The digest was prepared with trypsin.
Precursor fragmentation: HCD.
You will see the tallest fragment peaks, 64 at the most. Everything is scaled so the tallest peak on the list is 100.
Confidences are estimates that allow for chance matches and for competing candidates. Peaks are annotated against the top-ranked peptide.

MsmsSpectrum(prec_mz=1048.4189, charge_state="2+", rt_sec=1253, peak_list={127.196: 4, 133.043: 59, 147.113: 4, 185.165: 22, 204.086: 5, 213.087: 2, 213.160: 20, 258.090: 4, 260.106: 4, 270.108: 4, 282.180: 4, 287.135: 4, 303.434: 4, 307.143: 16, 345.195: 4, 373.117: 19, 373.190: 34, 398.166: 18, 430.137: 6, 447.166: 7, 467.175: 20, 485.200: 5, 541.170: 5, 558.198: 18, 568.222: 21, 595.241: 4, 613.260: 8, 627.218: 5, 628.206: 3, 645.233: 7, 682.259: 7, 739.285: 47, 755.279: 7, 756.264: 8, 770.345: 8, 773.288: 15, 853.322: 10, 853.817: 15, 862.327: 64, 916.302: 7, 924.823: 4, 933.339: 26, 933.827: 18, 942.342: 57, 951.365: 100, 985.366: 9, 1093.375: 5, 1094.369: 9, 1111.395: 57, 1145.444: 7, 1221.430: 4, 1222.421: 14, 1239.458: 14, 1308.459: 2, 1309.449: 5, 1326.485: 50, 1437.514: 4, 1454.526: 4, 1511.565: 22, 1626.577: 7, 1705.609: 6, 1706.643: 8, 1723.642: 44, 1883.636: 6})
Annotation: 147.11 = y1 | 307.14 = y2 | 467.18 = y3 | 568.22 = y4 | 682.26 = y5 | 739.29 = y6 | 951.37 = y8 | 1111.40 = y9 | 1239.46 = y10 | 1326.49 = y11 | 1511.57 = y13 | 1723.64 = y15 | 862.33 = y15²⁺ | 942.34 = y16²⁺ | 213.16 = b2 | 373.19 = b3 | 770.35 = b7 | 1093.38 = y9-H2O | 1094.37 = y9-NH3 | 1222.42 = y10-NH3 | 1309.45 = y11-NH3 | 1437.51 = y12-NH3 | 853.32 = y15-H2O²⁺ | 853.82 = y15-NH3²⁺ | 933.83 = y16-NH3²⁺ | 185.17 = a2 | 345.20 = a3 | 213.09 = internal PD | 258.09 = internal C[+57.0215]P | 260.11 = internal VC[+57.0215] | 270.11 = internal PDG | 373.12 = internal C[+57.0215]PD | 398.17 = internal PDGQ | 430.14 = internal C[+57.0215]PDG | 485.20 = internal PDGQS | 613.26 = internal PDGQSQ | 645.23 = internal PDGNTC[+57.0215] | 133.04 = immonium C(cam)
Best match: IVC[+57.0215]PDGQSQC[+57.0215]PDGNTC[+57.0215]C[+57.0215]K (secure)
Intensity explained: 82% | Backbone bonds with an ion: 13 of 17 | Neutral mass: 2094.823 Da